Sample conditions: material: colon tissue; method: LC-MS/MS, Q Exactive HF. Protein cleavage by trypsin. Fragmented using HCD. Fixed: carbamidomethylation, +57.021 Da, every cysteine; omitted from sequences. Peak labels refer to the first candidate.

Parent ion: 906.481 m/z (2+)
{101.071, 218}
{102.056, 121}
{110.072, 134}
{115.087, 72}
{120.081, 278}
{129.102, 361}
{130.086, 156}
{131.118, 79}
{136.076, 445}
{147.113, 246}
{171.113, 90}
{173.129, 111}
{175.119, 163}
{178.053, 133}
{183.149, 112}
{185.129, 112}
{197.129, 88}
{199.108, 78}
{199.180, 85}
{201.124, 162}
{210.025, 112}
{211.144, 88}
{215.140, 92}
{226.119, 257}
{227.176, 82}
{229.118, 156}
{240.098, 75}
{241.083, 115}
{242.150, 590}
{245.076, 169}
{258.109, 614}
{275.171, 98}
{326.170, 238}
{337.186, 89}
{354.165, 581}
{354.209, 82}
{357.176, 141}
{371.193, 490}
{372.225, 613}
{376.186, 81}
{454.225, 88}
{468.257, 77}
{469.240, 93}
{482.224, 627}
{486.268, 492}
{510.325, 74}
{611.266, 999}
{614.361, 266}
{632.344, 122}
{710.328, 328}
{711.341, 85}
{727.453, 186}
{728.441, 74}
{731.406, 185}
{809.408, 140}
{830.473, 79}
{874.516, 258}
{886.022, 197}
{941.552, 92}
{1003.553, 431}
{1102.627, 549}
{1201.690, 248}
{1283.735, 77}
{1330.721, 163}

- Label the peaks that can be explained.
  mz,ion
101.071,imm. Q
102.056,imm. E
120.081,imm. F
129.102,y1-H2O
130.086,y1-NH3
147.113,y1
201.124,int. EV-CO
226.119,int. PQ
229.118,int. EV
240.098,int. QE-H2O
241.083,b2
242.150,int. LQ
258.109,int. QE
275.171,y2
326.170,a3
354.165,b3
357.176,int. QEV
371.193,int. ELQ
372.225,y3
376.186,int. VEF
468.257,y4-H2O
469.240,y4-NH3
482.224,b4
486.268,y4
611.266,b5
614.361,y5
710.328,b6
727.453,y6
809.408,b7
874.516,y7
1003.553,y8
1102.627,y9
1201.690,y10
1330.721,y11

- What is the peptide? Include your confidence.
  [-17.0265]-QELQEVVEFLKNPQK
Estimated probability: 99%
Other candidates: none found

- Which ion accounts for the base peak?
  m/z 611.266 corresponds to b5, i.e. the first 5 residues (QELQE), charge 1+.

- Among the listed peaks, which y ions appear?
  y1, y2, y3, y4, y5, y6, y7, y8, y9, y10 and y11.

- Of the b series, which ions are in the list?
  b2, b3, b4, b5, b6 and b7.